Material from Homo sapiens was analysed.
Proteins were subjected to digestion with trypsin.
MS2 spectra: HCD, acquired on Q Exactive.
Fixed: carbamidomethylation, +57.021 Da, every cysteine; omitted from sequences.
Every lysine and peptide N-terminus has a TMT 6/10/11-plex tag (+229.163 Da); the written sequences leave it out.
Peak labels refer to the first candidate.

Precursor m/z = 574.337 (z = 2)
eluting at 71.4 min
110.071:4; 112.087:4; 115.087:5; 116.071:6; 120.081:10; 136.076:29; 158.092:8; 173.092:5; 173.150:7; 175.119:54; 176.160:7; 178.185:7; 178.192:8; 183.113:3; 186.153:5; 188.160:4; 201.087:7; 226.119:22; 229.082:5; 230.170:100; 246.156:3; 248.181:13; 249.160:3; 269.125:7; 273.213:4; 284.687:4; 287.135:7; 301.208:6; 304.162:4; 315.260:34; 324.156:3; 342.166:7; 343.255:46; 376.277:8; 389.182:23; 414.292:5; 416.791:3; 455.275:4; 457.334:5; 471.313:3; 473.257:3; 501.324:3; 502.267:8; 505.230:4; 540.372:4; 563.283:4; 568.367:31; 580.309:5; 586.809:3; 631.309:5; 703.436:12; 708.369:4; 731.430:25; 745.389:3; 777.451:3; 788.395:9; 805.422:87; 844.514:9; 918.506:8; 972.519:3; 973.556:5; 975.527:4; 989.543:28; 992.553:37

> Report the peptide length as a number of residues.
Its length is 7 residues.

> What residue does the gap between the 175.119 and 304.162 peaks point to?
The two peaks differ by 129.043; this matches glutamate (E), residue mass 129.043.

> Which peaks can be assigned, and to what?
mz,ion
112.09,immonium R-17
136.08,immonium Y
158.09,y1-17
175.12,y1
226.12,int. PQ
230.17,intact tag
287.14,y2-17
304.16,y2
315.26,a1
343.26,b1
389.18,int. PQY
502.27,int. PQYL
540.37,a3
563.28,y4-17
568.37,b3
580.31,y4
631.31,int. PQYLE
703.44,a4
708.37,y5
731.43,b4
788.40,y6-17
805.42,y6
844.51,b5
973.56,b6

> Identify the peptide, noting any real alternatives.
LPQYLER
Est. probability: 99%

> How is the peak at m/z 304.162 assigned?
Ion: y2. m/z: 304.162. Corresponds to the last 2 residues (ER), charge 1+.

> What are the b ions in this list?
b1, b3, b4, b5 and b6.